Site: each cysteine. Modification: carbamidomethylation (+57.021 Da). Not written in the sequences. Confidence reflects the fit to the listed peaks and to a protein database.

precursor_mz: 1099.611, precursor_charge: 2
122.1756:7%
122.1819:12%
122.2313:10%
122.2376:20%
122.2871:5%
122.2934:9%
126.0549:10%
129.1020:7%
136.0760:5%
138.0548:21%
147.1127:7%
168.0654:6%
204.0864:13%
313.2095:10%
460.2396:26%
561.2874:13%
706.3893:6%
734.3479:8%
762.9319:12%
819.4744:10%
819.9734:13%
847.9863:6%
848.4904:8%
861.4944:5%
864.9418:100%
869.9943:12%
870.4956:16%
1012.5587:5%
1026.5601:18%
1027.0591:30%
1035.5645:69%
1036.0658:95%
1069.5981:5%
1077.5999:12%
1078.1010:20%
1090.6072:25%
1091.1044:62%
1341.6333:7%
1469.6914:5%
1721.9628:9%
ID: RREPLPSLEAVYLITPSEK [fairly high]
Modifications: none | Monoisotopic mass: 2197.2107 Da | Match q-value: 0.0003
Interpreted peaks:
precursor-NH3²⁺ 1091.1044
b18²⁺ isotope 1027.0591
y4 460.2396
precursor-H2O²⁺ 1090.6072
b18²⁺ 1026.5601
b15²⁺ isotope 870.4956
b14²⁺ isotope 819.9734
y5 561.2874
b15²⁺ 869.9943
b13²⁺ 762.9319
b14²⁺ 819.4744
b2 313.2095
b15-NH3 1721.9628
y1 147.1127
y1-H2O 129.1020
b12²⁺ 706.3893
y18-H2O²⁺ 1012.5587
Imm-Y 136.0760

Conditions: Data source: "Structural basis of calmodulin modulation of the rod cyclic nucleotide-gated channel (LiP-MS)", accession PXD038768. The sample was obtained from Bos taurus. Sample details: material: rod outer segment membranes. Proteins were subjected to digestion with trypsin. MS instrument: Orbitrap Exploris 480 | fragmentation: HCD.